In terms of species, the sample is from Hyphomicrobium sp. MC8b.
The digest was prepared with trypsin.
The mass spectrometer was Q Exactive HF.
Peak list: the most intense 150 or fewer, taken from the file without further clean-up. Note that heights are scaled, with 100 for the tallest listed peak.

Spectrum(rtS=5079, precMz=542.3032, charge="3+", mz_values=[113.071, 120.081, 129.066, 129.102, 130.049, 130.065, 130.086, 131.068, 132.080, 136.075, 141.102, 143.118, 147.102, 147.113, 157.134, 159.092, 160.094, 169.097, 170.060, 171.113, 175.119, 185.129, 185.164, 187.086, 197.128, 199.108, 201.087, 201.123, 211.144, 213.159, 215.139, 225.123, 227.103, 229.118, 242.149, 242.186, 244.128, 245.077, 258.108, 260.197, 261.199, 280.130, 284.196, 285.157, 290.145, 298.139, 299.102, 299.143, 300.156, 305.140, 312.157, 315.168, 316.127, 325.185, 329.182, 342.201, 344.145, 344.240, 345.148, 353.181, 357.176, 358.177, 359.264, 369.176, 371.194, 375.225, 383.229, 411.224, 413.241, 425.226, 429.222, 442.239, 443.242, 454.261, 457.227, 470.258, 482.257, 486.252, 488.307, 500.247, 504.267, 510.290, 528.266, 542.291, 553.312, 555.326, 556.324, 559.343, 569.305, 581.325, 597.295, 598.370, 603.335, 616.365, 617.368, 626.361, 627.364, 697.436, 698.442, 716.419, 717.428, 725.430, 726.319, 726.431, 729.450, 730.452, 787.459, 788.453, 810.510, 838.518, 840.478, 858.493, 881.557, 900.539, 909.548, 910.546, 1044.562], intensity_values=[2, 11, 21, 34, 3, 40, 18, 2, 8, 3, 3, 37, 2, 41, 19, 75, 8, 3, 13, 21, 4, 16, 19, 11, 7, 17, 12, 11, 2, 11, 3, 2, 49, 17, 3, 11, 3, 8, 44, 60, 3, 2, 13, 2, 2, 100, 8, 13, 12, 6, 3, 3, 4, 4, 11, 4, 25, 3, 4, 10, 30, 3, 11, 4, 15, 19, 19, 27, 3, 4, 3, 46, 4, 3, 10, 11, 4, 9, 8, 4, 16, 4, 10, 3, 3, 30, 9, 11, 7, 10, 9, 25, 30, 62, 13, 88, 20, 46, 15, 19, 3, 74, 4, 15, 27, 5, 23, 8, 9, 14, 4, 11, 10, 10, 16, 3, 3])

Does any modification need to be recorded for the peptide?
None.

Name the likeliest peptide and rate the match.
1. VAPEALWELGAEVIK	98%

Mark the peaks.
129.102 y1-H2O, 130.086 y1-NH3, 143.118 a2, 147.113 y1, 159.092 immonium W, 160.094 immonium W+i, 171.113 b2, 242.149 internal LGA, 242.186 y2-H2O, 258.108 internal GAE, 260.197 y2, 261.199 y2+i, 280.130 internal APE-H2O, 298.139 internal APE, 299.143 internal APE+i, 300.156 internal ELG, 342.201 internal EVI, 357.176 internal GAEV, 358.177 internal GAEV+i, 359.264 y3, 369.176 internal APEA, 371.194 internal ELGA, 411.224 internal PEAL, 413.241 internal AEVI, 488.307 y4, 500.247 internal EALW, 559.343 y5, 581.325 b6, 616.365 y6, 617.368 y6+i, 729.450 y7, 730.452 y7+i, 840.478 y8-H2O, 858.493 y8, 1044.562 y9